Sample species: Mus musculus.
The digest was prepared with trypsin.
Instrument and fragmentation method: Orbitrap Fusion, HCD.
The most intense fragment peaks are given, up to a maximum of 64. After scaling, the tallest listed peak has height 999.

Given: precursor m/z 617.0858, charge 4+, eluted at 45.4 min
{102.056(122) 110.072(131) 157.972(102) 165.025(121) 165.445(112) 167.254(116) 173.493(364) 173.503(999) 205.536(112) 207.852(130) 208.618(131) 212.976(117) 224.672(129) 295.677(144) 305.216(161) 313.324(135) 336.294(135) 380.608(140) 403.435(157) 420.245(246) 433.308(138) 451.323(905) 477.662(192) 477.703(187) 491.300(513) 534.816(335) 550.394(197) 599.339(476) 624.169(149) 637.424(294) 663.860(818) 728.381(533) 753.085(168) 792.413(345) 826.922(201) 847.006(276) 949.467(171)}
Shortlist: {"(+304.21)-N(+0.98)EK(+304.21)SEEEQSSASVK(+304.21)": "99%"}
Modifications: a TMTpro tag on the N-terminus, deamidation on N1, a TMTpro tag on K3 and a TMTpro tag on K14
Precursor mass error: +1.1 ppm
Explained intensity: 55%
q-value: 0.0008
Protein: Heterogeneous nuclear ribonucleoproteins C1/C2 (Hnrnpc, Q9Z204)
Residues: 238-251
Observed mass: 2464.314 Da
Labelled peaks: 102.06 -> E immonium, 305.22 -> tag ion, 420.25 -> b1, 451.32 -> y1, 491.30 -> b3(2+), 534.82 -> b4(2+), 550.39 -> y2, 599.34 -> b5(2+), 637.42 -> y3, 663.86 -> b6(2+), 728.38 -> b7(2+), 792.41 -> b8(2+), 826.92 -> b9-18(2+), 949.47 -> b12-18(2+)